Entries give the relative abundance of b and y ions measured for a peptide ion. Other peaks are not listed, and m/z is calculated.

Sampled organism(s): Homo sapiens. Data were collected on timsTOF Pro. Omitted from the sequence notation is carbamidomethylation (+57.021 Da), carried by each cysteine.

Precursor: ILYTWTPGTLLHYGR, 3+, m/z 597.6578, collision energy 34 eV
	557.804 | 100% (y10++)
	645.347 | 90% (y5)
	916.500 | 73% (y8)
	1013.553 | 10% (y9)
	1114.600 | 73% (y10)

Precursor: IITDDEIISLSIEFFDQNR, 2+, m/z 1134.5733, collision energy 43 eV
	417.220 | 52% (y3)
	532.247 | 100% (y4)
	558.277 | 87% (b5)
	679.316 | 95% (y5)
	687.320 | 69% (b6)
	800.404 | 96% (b7)
	826.384 | 20% (y6)
	913.488 | 42% (b8)
	955.427 | 88% (y7)
	1068.511 | 54% (y8)
	1113.604 | 48% (b10)
	1155.543 | 66% (y9)
	1268.627 | 54% (y10)
	1355.659 | 97% (y11)
	1442.762 | 46% (b13)

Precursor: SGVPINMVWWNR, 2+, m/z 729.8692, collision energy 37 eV
	454.266 | 51% (b5)
	475.241 | 58% (y3)
	661.320 | 57% (y4)
	760.389 | 100% (y5)
	891.429 | 19% (y6)
	1005.472 | 40% (y7)
	1118.556 | 69% (y8)
	1215.609 | 52% (y9)

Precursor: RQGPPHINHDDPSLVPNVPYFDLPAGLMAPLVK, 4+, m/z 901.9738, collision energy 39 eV
	456.318 | 100% (y4)
	498.799 | 78% (y10++)
	527.355 | 30% (y5)
	536.294 | 34% (b5)
	634.300 | 58% (b11++)
	658.396 | 45% (y6)
	782.884 | 60% (b14++)
	786.437 | 36% (b7)
	828.501 | 79% (y8)
	832.419 | 76% (b15++)
	899.538 | 71% (y9)
	937.966 | 66% (b17++)
	987.501 | 63% (b18++)
	996.591 | 14% (y10)
	1248.606 | 59% (b22++)
	1267.593 | 56% (b11)
	1305.148 | 59% (b23++)

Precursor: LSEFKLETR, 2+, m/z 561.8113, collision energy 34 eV
	276.167 | 57% (y2)
	330.166 | 70% (b3)
	405.209 | 52% (y3)
	518.293 | 73% (y4)
	646.388 | 100% (y5)
	793.457 | 42% (y6)
	922.499 | 54% (y7)
	1009.531 | 49% (y8)

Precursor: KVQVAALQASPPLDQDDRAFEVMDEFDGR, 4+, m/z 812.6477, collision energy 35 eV
	355.732 | 60% (b7++)
	419.761 | 73% (b8++)
	455.279 | 31% (b9++)
	498.795 | 58% (b10++)
	710.456 | 68% (b7)
	738.305 | 53% (y6)
	838.515 | 29% (b8)
	909.552 | 17% (b9)
	968.414 | 52% (y8)
	996.584 | 45% (b10)
	1029.447 | 100% (y17++)
	1077.974 | 51% (y18++)
	1093.636 | 58% (b11)
	1126.500 | 30% (y19++)
	1170.016 | 50% (y20++)
	1190.119 | 77% (b22++)

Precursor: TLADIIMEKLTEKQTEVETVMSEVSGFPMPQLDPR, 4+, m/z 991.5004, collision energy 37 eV
	272.172 | 55% (y2)
	363.201 | 45% (y6++)
	477.247 | 54% (y8++)
	500.283 | 38% (y4)
	514.287 | 43% (b5)
	550.781 | 100% (y9++)
	579.292 | 58% (y10++)
	622.808 | 64% (y11++)
	627.371 | 45% (b6)
	628.341 | 41% (y5)
	725.394 | 39% (y6)
	758.412 | 43% (b7)
	856.435 | 30% (y7)
	953.487 | 98% (y8)
	972.522 | 36% (b17++)
	1087.567 | 54% (b19++)
	1137.101 | 62% (b20++)
	1157.577 | 32% (y10)
	1202.621 | 49% (b21++)
	1244.609 | 54% (y11)
	1303.135 | 50% (y23++)
	1358.724 | 25% (b12)
	1432.219 | 33% (b26++)

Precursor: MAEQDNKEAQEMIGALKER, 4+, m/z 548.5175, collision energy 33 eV
	337.203 | 72% (y6++)
	432.257 | 30% (y3)
	545.341 | 50% (y4)
	573.248 | 50% (b10++)
	575.213 | 34% (b5)
	616.378 | 41% (y5)
	623.335 | 40% (y11++)
	673.399 | 100% (y6)
	751.903 | 66% (y13++)
	786.483 | 39% (y7)
	788.343 | 27% (b14++)
	917.524 | 29% (y8)
	1017.431 | 26% (b9)
	1046.566 | 6% (y9)
	1145.489 | 29% (b10)